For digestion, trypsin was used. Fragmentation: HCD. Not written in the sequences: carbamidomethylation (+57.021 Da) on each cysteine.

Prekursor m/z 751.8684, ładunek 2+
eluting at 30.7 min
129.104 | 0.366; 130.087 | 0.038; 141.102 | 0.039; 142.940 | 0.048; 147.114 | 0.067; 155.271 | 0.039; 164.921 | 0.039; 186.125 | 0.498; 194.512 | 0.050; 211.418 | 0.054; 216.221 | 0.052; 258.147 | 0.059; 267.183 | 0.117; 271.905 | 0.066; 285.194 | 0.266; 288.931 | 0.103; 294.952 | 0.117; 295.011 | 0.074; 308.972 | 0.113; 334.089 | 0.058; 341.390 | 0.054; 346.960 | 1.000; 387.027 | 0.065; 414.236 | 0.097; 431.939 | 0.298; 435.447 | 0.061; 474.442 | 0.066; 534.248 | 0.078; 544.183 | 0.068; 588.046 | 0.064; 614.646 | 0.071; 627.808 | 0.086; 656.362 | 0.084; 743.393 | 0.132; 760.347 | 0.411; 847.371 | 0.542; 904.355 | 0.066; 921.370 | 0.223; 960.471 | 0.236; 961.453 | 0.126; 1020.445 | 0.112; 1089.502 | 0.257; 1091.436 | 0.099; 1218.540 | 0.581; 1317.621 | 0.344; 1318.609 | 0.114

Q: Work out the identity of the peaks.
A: 147.114 [y1]; 534.248 [y4]; 760.347 [y6]; 847.371 [y7]; 960.471 [y8]; 1089.502 [y9]; 1218.540 [y10]; 1317.621 [y11]; 186.125 [b2]; 285.194 [b3]; 414.236 [b4]; 656.362 [b6]; 743.393 [b7]; 129.104 [y1-H2O]; 130.087 [y1-NH3]; 258.147 [y2-H2O]; 267.183 [b3-H2O]

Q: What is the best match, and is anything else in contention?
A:
* GKVEQ[Deamidated]LSPEEEEK | 0.99

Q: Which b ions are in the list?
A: b2, b3, b4, b6 and b7.